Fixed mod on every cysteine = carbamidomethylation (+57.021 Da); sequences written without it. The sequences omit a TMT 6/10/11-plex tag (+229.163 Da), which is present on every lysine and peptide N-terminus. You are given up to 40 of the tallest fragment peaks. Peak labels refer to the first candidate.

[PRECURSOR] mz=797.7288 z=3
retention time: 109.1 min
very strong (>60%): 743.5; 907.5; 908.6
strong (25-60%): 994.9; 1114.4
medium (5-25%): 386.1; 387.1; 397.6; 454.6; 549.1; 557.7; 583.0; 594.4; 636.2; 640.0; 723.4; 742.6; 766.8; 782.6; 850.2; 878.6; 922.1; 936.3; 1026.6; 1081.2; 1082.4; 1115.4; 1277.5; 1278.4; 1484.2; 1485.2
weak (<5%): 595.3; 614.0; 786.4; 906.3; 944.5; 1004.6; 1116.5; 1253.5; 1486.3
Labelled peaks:
- y3+ +PNR, 386.1
- y4+ +Y, 549.1
- y5+ +S, 636.2
- y9+, 1114.4
- y9++, 557.7
- y10++ +L, 614.0
- y12++ +PC, 742.6
- b4+, 723.4
- b5++ +A, 397.6
- b6+ +L, 907.5
- b7+ +P, 1004.6
- b8++ +C, 583.0
- b9+ +L, 1277.5
- b13++, 878.6
- b14++ +S, 922.1
- b15-H2O++ or b15-NH3++, 994.9
- y3+ 13C, 387.1
- b6+ 13C, 908.6
- y9+ 13C, 1115.4
Ranked matches: {"TTYQALPCLPSMYSYPNR": "confident, 99%"}
Modifications: only the fixed ones
Chemical formula: C104[13C]4H164N25[15N]O31S2
Calculated mass: 2390.1602 Da
Mass error: +1.8 ppm
Measured neutral mass: 2390.165 Da
Residues the ladder does not order: T1-Q4, P10-Y13, P16-R18

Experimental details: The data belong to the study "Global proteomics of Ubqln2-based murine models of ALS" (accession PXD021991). The study covers Homo sapiens and Mus musculus. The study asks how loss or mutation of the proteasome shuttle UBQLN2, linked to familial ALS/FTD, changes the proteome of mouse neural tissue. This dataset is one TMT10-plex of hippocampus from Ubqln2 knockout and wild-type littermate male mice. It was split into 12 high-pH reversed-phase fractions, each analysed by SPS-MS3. Experimental condition: material: hippocampus; tmt channels: Ubqln2 knockout and wild type littermates mixed; method: TMT10-plex SPS-MS3, Orbitrap Fusion; fraction: 2. The peptides come from proteins digested with trypsin. Note that fragmentation was by CID. MS2 resolution: low (0.5 m/z tolerance).